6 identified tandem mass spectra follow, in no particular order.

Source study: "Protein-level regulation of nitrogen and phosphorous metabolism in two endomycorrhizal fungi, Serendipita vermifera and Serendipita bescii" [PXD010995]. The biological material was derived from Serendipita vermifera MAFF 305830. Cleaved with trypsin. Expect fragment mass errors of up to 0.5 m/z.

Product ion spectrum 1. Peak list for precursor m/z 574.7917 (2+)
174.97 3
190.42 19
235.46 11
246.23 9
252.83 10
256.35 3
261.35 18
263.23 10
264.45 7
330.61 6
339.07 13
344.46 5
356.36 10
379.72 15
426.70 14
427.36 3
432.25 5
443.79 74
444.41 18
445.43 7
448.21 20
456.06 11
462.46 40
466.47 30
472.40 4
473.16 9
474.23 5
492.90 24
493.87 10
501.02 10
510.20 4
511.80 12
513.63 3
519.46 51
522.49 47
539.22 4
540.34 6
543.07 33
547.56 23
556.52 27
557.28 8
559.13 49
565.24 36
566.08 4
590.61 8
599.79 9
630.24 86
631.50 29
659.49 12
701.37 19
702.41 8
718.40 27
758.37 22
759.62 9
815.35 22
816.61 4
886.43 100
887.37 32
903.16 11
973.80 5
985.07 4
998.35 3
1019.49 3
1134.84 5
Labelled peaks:
- 174.97: y1
- 246.23: y2
- 263.23: b2
- 379.72: y8^2+
- 443.79: y10^2+
- 448.21: b5
- 559.13: y5
- 630.24: y6
- 701.37: y7
- 702.41: y7 isotope
- 718.40: b8
- 758.37: y8
- 815.35: y9
- 886.43: y10
- 887.37: y10 isotope
Call: YVAGGAAQNAAR (almost certain, 99%)

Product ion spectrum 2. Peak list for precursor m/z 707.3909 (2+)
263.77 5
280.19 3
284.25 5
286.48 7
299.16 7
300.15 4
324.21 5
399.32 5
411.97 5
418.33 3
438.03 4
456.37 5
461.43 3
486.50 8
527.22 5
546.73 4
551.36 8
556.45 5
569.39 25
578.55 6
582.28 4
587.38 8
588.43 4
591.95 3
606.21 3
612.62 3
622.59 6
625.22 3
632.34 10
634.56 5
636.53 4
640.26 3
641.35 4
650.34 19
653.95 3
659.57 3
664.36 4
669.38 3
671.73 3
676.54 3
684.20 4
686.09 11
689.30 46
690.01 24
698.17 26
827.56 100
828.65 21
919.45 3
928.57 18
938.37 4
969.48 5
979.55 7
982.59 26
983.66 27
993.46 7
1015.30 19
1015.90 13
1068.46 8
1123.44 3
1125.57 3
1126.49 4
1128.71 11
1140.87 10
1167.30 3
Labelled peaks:
- 399.32: b4
- 486.50: b5
- 569.39: b6-H2O
- 587.38: b6
- 650.34: y13^2+
- 659.57: y6
- 698.17: precursor-H2O^2+
- 827.56: y8
- 828.65: y8 isotope
- 928.57: y9
- 1015.90: y10
- 1128.71: y11
Call: DGILSTPAASNVIR (almost certain, 99%)

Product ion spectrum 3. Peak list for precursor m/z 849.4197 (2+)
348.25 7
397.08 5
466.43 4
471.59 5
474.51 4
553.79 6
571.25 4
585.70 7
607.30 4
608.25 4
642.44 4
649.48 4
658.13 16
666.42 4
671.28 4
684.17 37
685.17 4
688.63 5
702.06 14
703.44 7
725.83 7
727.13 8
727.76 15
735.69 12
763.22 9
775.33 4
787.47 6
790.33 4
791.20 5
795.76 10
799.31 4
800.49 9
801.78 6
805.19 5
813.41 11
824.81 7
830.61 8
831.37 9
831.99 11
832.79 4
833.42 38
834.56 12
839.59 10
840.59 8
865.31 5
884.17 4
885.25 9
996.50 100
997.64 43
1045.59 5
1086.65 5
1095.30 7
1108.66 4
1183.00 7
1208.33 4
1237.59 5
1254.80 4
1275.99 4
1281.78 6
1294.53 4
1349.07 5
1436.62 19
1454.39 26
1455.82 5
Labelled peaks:
- 607.30: y5
- 684.17: b7-H2O
- 685.17: b7-H2O isotope
- 702.06: b7
- 735.69: y13^2+
- 833.42: y7
- 834.56: y7 isotope
- 865.31: b8
- 996.50: y8
- 997.64: y8 isotope
- 1436.62: b13-H2O
- 1454.39: b13
Call: DISEASVYPEYTVPK (almost certain, 99%)

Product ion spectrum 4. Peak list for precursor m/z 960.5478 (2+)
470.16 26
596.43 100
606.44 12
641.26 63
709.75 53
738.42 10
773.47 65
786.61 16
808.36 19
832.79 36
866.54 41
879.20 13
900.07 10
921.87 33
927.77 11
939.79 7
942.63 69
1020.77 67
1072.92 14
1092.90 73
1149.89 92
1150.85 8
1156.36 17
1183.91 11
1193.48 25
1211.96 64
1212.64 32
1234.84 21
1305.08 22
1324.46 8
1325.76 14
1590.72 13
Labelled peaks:
- 596.43: y6
- 709.75: y7
- 921.87: y9
- 1020.77: y10
- 1149.89: y11
- 1150.85: y11 isotope
- 1183.91: a12
- 1211.96: b12
Call: LEDALTGAEVIVIPAGVPR (highly likely, 90%)

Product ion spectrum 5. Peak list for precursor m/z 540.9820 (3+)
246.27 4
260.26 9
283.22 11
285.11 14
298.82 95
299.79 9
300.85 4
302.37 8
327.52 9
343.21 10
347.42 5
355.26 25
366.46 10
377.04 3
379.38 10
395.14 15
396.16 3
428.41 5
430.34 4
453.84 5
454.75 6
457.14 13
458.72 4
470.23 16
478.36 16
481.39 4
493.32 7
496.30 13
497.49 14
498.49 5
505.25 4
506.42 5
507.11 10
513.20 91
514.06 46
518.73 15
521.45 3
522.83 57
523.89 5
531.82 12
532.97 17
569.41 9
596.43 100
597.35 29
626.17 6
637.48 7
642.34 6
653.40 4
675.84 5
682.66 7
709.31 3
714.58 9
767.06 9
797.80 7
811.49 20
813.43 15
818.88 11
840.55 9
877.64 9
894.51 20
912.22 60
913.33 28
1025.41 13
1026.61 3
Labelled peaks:
- 298.82: y6^2+
- 355.26: y7^2+
- 457.14: b9^2+
- 513.20: b10^2+
- 596.43: y6
- 709.31: y7
- 813.43: b8
- 912.22: b9
- 913.33: b9 isotope
- 1025.41: b10
Call: TLEGAEIVVIPAGVPR (highly likely, 90%)

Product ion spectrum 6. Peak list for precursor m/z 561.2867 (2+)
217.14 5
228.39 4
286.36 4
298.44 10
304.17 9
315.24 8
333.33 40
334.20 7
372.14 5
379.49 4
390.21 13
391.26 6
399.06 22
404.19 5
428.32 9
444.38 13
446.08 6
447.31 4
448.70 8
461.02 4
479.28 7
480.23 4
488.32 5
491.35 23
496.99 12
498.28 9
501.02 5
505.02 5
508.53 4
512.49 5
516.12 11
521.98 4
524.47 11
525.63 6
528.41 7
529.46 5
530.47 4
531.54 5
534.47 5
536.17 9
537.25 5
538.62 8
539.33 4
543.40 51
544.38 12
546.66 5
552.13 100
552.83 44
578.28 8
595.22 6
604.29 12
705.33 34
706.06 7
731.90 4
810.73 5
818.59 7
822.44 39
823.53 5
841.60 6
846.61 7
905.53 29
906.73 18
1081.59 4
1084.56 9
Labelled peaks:
- 217.14: b2
- 304.17: b3
- 372.14: y3-H2O
- 390.21: y3
- 399.06: b4-H2O
- 444.38: y8-H2O^2+
- 491.35: y4
- 552.13: precursor-H2O^2+
- 604.29: y5
- 705.33: y6
- 846.61: b8
- 905.53: y8
Call: SESITITNEK (highly likely, 90%)